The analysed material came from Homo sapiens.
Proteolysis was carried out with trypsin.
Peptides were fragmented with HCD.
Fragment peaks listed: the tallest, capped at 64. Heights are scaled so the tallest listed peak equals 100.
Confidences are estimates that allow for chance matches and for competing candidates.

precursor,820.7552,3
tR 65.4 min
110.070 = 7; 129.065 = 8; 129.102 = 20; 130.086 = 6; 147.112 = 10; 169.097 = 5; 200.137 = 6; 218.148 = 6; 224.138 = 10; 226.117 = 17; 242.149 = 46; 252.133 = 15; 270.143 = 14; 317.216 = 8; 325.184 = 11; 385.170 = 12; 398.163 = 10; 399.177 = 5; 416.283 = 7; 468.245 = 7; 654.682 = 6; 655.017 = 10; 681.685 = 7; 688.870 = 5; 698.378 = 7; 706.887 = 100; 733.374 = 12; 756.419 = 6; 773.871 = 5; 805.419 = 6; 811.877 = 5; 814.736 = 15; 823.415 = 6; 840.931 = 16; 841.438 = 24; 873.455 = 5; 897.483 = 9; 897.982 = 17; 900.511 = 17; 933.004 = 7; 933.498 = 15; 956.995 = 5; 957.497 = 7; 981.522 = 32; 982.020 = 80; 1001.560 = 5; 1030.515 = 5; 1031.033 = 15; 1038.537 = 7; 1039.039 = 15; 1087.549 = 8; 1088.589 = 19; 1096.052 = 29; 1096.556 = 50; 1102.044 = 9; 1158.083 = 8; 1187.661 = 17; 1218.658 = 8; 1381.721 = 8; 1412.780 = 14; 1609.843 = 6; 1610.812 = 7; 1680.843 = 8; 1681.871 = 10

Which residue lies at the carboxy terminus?
Lysine, i.e. K.

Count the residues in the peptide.
It contains 22 residues.

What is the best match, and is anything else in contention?
[Acetyl]-NIDNPALADIYTEHAHQVVVAK (0.99)

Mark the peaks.
immonium H at 110.070, a1 at 129.065, y1-H2O at 129.102, y1-NH3 at 130.086, y1 at 147.112, y4-NH3++ at 200.137, y2 at 218.148, a2 at 242.149, b2-H2O at 252.133, b2 at 270.143, y3 at 317.216, b3 at 385.170, internal DNPA at 398.163, y4 at 416.283, internal PALAD at 468.245, y14++ at 805.419, precursor-H2O+++ at 814.736, y15++ at 840.931, y15++ M+1 at 841.438, y16++ at 897.483, y16++ M+1 at 897.982, y17++ at 933.004, y17++ M+1 at 933.498, y18++ at 981.522, y19++ at 1038.537, y19++ M+1 at 1039.039, y20-NH3++ at 1087.549, y20++ at 1096.052, y20++ M+1 at 1096.556, y11 at 1218.658, y12 at 1381.721, y14 at 1609.843, y15 at 1680.843

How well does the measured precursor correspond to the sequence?
Computed m/z 820.7554, giving -0.3 ppm error.

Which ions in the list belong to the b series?
b2 and b3.

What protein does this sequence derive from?
WD repeat-containing protein 1 (WDR1, O75083), residues 44 to 65.